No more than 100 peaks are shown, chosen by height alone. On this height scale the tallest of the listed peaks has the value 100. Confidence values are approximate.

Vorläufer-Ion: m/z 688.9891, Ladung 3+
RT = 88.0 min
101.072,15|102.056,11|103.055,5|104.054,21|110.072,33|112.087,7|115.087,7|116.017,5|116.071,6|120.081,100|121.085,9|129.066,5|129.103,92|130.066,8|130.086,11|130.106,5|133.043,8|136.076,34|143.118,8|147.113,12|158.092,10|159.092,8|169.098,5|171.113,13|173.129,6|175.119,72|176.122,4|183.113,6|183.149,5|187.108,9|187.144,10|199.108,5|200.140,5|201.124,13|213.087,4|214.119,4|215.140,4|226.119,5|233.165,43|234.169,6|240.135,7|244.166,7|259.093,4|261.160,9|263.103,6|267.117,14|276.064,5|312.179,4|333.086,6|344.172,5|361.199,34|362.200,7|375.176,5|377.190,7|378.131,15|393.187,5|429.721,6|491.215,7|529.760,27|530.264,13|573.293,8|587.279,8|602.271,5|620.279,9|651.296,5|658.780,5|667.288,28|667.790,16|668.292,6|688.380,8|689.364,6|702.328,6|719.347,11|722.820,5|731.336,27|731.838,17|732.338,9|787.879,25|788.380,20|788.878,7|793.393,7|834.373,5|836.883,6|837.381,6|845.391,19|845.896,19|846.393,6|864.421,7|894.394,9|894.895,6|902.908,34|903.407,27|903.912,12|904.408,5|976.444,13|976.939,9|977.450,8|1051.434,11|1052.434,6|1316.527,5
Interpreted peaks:
- immonium E, 102.056
- immonium H, 110.072
- immonium R-NH3, 112.087
- immonium F, 120.081
- immonium F isotope, 121.085
- immonium C(cam), 133.043
- y1-NH3+, 158.092
- y1+, 175.119
- y1+ isotope, 176.122
- a2+, 233.165
- a2+ isotope, 234.169
- b2+, 261.160
- int(FD), 263.103
- int(C[+57.0215]D), 276.064
- y2+, 312.179
- int(FDD), 378.131
- y6++, 429.721
- b4+, 491.215
- y8++, 529.760
- y8++ isotope, 530.264
- y4+, 573.293
- y9++, 587.279
- y14+++, 602.271
- y15+++, 651.296
- y10-NH3++, 658.780
- y10++, 667.288
- y10++ isotope, 667.790
- y10++ 2nd isotope, 668.292
- y5+, 702.328
- y11-NH3++, 722.820
- y11++, 731.336
- y11++ isotope, 731.838
- y11++ 2nd isotope, 732.338
- y12++, 787.879
- y12++ isotope, 788.380
- y12++ 2nd isotope, 788.878
- y13-NH3++, 836.883
- y13-NH3++ isotope, 837.381
- y13++, 845.391
- y13++ isotope, 845.896
- y13++ 2nd isotope, 846.393
- y14-NH3++, 894.394
- y14-NH3++ isotope, 894.895
- y14++, 902.908
- y14++ isotope, 903.407
- y14++ 2nd isotope, 903.912
- y14++ 3rd isotope, 904.408
- y15++, 976.444
- y15++ isotope, 976.939
Proposed peptides: {"LFDDLKC[+57.0215]DAERENFHR": "99%"}
Mods: carbamidomethylation on C7
Calculated monoisotopic mass: 2063.9483 Da
Backbone bonds with an ion: 13 of 15
From protein: Protein unc-45 homolog A (UNC45A, Q9H3U1)

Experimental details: Sample from Homo sapiens. Sample conditions: material: peripheral blood mononuclear cells; treatment: untreated control; extract: cytoplasmic proteins; method: LC-MS/MS, Q Exactive. The proteins were cleaved with trypsin. The technique used to fragment the peptides was HCD.